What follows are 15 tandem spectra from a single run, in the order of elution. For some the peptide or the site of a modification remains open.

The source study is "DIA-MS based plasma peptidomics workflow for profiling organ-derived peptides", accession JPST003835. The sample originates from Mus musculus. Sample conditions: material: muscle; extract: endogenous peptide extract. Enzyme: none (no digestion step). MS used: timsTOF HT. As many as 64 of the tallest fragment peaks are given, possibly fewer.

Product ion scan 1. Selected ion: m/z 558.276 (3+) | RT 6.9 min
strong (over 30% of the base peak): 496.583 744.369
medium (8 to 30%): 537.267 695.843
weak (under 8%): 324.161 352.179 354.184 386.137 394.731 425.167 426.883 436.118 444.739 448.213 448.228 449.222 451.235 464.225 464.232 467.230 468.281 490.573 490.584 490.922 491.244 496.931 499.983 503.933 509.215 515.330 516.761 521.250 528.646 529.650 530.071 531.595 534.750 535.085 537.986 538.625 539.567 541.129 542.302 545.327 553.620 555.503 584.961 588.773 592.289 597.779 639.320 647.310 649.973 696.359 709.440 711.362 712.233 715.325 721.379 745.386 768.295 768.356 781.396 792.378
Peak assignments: 521.250 y4; 592.289 y5; 597.779 y11++; 647.310 y12++; 695.843 y13++; 464.232 y13+++; 744.369 y14++; 496.583 y14+++; 352.179 y6-NH3++; 467.230 y9-H2O++; 588.773 y11-H2O++; 537.267 int(PPVQD)
Shortlist:
  GQPPVQDGSSKAQSMR	90%
Mods: none; Elemental formula: C67H113N23O25S; Backbone bonds with an ion: 6 of 15; Organism: Mus musculus; Order not shown by the fragments: G1-Q2, Q6-K11, Q13-R16

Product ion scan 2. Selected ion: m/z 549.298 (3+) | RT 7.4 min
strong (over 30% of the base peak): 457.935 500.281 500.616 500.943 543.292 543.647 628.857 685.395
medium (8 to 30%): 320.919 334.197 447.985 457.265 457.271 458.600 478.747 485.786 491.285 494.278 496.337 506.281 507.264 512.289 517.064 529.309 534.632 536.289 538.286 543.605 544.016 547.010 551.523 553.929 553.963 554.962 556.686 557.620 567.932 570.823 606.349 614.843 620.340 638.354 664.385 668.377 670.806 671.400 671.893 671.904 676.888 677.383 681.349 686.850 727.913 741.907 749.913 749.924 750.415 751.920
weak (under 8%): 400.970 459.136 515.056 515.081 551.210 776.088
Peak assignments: 681.349 y11++; 334.197 b5++; 485.786 b7++; 529.309 b8++; 628.857 b10++; 685.395 b11++; 749.913 b12++; 620.340 b10-NH3++; 676.888 b11-NH3++; 543.292 prec-H2O+++; 750.415 b12++ isotope
Shortlist:
  KRPRERFSQAIEE	85%
Mods: none; Elemental formula: C70H116N24O22; Backbone bonds with an ion: 7 of 12; Organism: Mus musculus; Order not shown by the fragments: K1-R2, P3-E5, R6-F7, Q9-A10

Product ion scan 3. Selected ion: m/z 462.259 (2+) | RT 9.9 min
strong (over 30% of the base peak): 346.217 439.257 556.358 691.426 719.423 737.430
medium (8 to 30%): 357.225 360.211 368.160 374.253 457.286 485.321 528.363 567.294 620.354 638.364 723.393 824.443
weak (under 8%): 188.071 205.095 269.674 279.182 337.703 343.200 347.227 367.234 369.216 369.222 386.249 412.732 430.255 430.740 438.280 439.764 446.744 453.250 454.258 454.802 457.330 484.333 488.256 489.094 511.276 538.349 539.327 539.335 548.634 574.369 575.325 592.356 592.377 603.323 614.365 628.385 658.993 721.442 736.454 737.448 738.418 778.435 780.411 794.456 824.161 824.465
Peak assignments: 205.095 y1; 368.160 y2; 567.294 y4; 723.393 y5; 824.443 y6; 357.225 b3; 485.321 b4; 556.358 b5; 719.423 b6; 360.211 b6++; 538.349 b5-H2O; 539.327 b5-NH3; 269.674 b5-H2O++; 528.363 a5; 691.426 a6; 453.250 prec-H2O++; 386.249 int(TRK); 457.286 int(TRKA)
Shortlist:
  VTRKAYW	90%
Mods: none; Elemental formula: C44H66N12O10; Backbone bonds with an ion: 6 of 6; Order not shown by the fragments: none

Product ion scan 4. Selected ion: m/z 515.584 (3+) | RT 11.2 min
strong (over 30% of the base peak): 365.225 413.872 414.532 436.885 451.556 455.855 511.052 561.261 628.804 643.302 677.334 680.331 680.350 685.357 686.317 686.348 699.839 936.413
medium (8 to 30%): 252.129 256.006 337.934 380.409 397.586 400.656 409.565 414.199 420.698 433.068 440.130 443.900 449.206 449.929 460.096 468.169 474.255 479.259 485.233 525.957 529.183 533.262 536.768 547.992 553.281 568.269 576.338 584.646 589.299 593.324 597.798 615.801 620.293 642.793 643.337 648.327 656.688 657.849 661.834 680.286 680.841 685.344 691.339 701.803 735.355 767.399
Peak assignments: nothing assigned
Shortlist: none found

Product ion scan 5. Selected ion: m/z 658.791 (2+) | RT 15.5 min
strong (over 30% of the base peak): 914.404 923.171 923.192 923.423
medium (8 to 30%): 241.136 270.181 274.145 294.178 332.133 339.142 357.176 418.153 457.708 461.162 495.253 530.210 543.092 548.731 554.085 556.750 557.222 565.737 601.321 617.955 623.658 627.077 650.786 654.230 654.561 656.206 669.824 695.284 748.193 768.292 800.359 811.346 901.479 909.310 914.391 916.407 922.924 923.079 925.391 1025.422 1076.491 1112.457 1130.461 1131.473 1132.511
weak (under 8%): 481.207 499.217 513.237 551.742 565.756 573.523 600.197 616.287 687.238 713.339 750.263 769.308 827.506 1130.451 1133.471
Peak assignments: 530.210 y5; 800.359 y8; 418.153 b5; 616.287 b7; 916.407 b10; 513.237 y11-H2O++; 499.217 b6-H2O
Shortlist:
  GSEGSVVNGESHAS	60%

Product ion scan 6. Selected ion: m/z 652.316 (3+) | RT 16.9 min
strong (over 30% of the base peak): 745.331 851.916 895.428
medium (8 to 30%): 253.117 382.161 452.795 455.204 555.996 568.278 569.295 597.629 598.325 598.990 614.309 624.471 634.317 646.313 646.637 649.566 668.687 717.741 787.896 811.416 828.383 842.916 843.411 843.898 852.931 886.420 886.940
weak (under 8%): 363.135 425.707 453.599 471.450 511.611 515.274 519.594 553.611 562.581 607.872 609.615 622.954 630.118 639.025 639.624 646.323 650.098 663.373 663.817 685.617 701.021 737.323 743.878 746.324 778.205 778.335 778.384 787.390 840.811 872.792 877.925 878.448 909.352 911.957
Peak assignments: 253.117 y2; 382.161 y3; 878.448 b7; 743.878 b13++; 787.390 b14++; 851.916 b15++; 895.428 b16++; 778.384 b14-H2O++; 842.916 b15-H2O++; 843.411 b15-NH3++; 886.420 b16-H2O++; 646.313 prec-H2O+++; 646.637 prec-NH3+++
Shortlist:
  WSNFKSKHPSSISSESF	90%
Mods: none; Elemental formula: C88H127N23O28; Backbone bonds with an ion: 5 of 16; Organism: Mus musculus; Order not shown by the fragments: W1-K7, H8-S13

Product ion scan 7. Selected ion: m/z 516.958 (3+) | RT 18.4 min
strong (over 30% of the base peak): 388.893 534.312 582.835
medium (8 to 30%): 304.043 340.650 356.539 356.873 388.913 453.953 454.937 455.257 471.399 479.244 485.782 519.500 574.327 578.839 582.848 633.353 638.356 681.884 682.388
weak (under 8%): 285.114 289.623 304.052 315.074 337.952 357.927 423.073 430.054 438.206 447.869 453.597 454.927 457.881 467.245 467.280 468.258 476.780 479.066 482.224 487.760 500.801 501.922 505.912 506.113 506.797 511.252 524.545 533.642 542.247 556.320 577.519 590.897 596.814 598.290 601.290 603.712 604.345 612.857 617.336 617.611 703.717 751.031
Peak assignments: 485.782 y9++; 534.312 y10++; 582.835 y11++; 633.353 y12++; 681.884 y13++; 454.927 y13+++; 574.327 y11-NH3++
Shortlist:
  SVPTPPPGPPRPPRP	90%
Mods: none; Elemental formula: C71H113N21O18; Backbone bonds with an ion: 5 of 14; Organism: Mus musculus; Order not shown by the fragments: S1-V2, P7-P15

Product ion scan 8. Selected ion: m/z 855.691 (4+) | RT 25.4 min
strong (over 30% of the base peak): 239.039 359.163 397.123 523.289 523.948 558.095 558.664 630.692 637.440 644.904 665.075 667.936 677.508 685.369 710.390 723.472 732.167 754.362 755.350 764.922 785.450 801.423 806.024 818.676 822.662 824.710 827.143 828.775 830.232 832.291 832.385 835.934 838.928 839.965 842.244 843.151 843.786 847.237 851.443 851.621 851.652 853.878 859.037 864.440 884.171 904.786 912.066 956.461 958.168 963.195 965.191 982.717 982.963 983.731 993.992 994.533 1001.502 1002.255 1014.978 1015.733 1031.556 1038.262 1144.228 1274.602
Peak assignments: nothing assigned
Shortlist: unassigned

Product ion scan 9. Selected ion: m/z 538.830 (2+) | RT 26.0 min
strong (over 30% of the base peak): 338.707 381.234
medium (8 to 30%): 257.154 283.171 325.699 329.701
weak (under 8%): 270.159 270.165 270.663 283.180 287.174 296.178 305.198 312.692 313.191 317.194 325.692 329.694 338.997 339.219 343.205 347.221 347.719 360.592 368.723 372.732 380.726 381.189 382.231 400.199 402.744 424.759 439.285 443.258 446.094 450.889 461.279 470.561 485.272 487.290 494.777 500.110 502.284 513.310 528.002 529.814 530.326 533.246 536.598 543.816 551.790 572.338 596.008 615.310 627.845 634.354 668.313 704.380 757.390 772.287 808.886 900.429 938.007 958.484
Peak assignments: nothing assigned
Shortlist: no reliable match

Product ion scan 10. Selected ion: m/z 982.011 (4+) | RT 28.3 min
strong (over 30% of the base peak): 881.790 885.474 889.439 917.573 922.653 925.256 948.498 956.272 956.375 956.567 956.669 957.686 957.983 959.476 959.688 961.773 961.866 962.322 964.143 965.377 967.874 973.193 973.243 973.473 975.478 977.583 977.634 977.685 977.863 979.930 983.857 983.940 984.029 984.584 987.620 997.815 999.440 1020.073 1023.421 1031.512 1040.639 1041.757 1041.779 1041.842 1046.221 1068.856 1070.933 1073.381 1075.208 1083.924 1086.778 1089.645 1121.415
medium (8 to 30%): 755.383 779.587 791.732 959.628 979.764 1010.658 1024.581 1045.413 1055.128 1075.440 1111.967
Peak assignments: nothing assigned
Shortlist: unidentified

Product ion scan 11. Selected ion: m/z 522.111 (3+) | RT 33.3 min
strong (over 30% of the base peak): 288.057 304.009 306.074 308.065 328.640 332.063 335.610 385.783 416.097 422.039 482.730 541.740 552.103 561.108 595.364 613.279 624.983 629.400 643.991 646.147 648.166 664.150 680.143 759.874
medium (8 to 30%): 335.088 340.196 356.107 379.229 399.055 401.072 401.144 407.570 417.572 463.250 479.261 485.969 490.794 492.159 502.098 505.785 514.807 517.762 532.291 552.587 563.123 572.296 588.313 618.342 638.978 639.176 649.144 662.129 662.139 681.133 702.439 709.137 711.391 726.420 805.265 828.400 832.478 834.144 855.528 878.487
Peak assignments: nothing assigned
Shortlist: none found

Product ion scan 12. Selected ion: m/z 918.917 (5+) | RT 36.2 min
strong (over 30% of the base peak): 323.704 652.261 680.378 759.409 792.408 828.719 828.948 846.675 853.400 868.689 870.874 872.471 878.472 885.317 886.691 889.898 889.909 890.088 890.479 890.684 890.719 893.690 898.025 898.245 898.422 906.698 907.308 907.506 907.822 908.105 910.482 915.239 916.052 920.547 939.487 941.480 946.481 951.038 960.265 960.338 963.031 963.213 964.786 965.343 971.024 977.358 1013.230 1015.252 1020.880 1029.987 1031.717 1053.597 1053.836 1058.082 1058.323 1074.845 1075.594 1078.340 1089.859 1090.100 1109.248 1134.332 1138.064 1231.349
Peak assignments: nothing assigned
Shortlist: unidentified

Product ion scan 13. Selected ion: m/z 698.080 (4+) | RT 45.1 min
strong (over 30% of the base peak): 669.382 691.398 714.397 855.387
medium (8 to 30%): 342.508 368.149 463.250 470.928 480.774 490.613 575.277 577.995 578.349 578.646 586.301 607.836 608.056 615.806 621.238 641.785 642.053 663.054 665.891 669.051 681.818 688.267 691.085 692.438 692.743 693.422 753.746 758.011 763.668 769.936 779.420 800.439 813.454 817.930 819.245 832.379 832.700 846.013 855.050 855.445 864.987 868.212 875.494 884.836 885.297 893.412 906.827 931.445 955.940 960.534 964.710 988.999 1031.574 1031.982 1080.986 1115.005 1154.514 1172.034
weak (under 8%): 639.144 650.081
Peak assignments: nothing assigned
Shortlist: no confident match

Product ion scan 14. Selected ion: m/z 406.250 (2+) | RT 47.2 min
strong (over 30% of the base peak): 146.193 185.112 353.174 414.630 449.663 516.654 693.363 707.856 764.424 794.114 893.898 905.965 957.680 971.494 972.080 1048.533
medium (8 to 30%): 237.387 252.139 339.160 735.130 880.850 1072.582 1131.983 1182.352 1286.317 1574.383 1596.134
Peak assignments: nothing assigned
Shortlist: no reliable match

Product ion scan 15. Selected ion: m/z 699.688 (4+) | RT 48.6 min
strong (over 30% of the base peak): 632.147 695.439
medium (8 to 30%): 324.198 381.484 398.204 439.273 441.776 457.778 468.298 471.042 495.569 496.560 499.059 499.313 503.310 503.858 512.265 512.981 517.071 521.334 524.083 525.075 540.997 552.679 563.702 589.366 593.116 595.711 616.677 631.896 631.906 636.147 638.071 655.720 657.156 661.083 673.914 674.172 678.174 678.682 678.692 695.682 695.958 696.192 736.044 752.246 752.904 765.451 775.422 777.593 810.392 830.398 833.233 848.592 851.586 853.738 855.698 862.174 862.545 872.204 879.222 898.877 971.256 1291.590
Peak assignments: nothing assigned
Shortlist: not identified